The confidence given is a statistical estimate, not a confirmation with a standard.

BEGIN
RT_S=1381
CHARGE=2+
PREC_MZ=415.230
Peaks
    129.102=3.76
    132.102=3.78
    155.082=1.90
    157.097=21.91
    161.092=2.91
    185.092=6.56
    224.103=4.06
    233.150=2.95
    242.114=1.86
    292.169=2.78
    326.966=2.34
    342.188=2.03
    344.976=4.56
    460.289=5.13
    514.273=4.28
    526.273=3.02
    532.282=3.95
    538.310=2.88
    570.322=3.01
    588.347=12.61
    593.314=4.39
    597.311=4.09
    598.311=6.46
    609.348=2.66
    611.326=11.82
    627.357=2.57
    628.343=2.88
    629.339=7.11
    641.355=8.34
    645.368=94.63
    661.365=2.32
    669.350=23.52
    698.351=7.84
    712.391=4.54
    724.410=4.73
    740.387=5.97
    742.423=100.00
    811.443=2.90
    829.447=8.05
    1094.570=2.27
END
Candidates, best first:
#1 SPGQRATL 0.99
Mods: none; Elemental formula: C34H60N12O12; Calculated mass: 828.4454 Da; Share of listed intensity explained: 71%; Bonds covered: 7 of 7; Species: Homo sapiens; Residues whose order the peaks leave open: none
Annotation: 742.423 -> y7+, 645.368 -> y6+, 157.097 -> a2+, 588.347 -> y5+, 611.326 -> PGQRAT internal, 185.092 -> b2+, 460.289 -> y4+, 724.410 -> y7-H2O+, 597.311 -> b6+, 224.103 -> b3-H2O+, 132.102 -> y1+, 526.273 -> b5+, 233.150 -> y2+, 628.343 -> y6-NH3+, 627.357 -> y6-H2O+, 342.188 -> GQR internal, 155.082 -> PG internal, 242.114 -> b3+

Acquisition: The sample derives from Homo sapiens. Recorded for this sample: material: primary tumor tissue (colon); clinical group: colorectal adenocarcinoma; extract: HLA class I peptides (W6/32 immunoprecipitation). The peptides were not produced by a protease digestion step. The peptides were measured on Orbitrap Ascend.